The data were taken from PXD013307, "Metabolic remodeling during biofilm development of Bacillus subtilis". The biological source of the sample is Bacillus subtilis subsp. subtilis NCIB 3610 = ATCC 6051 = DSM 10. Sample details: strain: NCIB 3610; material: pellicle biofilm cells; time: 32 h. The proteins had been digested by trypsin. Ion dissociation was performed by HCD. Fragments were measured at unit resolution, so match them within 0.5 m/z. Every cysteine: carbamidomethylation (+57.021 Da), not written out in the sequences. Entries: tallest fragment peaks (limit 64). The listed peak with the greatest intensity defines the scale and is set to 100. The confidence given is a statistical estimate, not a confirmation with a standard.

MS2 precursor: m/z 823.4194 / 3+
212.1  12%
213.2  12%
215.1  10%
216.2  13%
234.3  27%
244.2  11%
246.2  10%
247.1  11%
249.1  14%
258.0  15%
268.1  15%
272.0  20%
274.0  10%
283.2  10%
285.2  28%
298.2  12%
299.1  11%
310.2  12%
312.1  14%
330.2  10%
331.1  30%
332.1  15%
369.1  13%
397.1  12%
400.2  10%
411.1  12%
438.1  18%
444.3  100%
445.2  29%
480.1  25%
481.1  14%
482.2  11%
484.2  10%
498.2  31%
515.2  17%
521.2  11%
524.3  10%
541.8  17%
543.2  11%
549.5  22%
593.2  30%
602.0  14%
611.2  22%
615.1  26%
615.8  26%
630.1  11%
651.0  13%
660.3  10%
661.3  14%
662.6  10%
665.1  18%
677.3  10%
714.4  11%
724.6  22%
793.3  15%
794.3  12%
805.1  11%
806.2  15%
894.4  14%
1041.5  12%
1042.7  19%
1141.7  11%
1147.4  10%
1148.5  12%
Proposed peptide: FHDGKELTADDVVFTYSVPLSK
Confidence in the match: 99%
Next best: n/a
Mods: none
Molecular formula: C113H170N26O36
Monoisotopic mass: 2467.2271 Da
Error: +3.8 ppm
Intensity explained: 28%
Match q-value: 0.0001
Taxon: Bacillus subtilis
Precursor neutral mass: 2467.236 Da
Order not fixed by the main ion series: F1-H2, G4-V12, Y16-S17, P19-L20, S21-K22
Fragment matches:
216.2 → y2-H2O
234.3 → y2
285.2 → b2
330.2 → y3-NH3
400.2 → b3
444.3 → y4
445.2 → y4 13C
543.2 → y5
665.1 → b12++
714.4 → b6 or b13++
793.3 → y7
894.4 → y8
1041.5 → y9